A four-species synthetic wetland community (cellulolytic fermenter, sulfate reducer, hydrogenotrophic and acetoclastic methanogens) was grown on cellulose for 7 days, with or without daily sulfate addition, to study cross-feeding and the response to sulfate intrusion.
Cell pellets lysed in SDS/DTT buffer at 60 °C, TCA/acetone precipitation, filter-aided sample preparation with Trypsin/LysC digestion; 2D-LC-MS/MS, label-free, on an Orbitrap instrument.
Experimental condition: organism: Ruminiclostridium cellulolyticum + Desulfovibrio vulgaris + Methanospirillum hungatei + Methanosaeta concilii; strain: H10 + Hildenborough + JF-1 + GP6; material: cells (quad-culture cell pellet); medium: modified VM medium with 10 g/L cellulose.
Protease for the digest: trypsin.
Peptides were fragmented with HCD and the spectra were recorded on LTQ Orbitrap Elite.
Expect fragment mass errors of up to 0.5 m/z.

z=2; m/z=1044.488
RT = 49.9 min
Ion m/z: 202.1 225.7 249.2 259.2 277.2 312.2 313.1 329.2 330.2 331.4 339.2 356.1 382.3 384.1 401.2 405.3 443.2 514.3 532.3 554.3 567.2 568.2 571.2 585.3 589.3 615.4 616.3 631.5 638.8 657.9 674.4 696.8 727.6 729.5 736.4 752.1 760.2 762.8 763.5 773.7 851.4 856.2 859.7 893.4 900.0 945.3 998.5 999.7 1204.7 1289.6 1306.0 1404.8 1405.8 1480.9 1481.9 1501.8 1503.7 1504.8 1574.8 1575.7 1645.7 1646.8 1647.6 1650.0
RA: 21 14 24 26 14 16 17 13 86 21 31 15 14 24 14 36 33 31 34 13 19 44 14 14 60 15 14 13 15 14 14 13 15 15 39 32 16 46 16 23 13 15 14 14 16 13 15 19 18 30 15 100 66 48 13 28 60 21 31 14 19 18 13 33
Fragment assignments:
m/z 532.3: y6+
m/z 589.3: y7+ +G
m/z 736.4: y8+ +F
m/z 851.4: y9+ +D
m/z 998.5: y10+ +F
m/z 1289.6: y13+ +GSF
m/z 1404.8: y14+ +N(+0.98)
m/z 1503.7: y15+ +V
m/z 1574.8: y16+ +A
m/z 1645.7: y17+ +A
m/z 202.1: b2+ +NS
m/z 259.2: b3+ +G
m/z 330.2: b4+ +A
m/z 443.2: b5+ +I
m/z 514.3: b6+ +A
m/z 585.3: b7+ +A
m/z 312.2: b4-H2O+
m/z 313.1: b4-NH3+
m/z 567.2: b7-H2O+
m/z 568.2: b7-NH3+
m/z 1405.8: y14+ M+1
m/z 1504.8: y15+ M+1
m/z 1575.7: y16+ M+1
m/z 1646.8: y17+ M+1
Candidate: NSGAIAAVN(+0.98)GSFFDFGPSGSGK (0.98)
PTMs: deamidation on N9 | Bonds covered: 13 of 21 | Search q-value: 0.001 | Protein: Ig-like, group 2 (Ccel_3406, B8I1Q9) | Position in protein: 96-117 | Species: Ruminiclostridium cellulolyticum | Neutral mass: 2086.961 Da | Order not shown by the fragments: N1-S2, G10-F12, P17-K22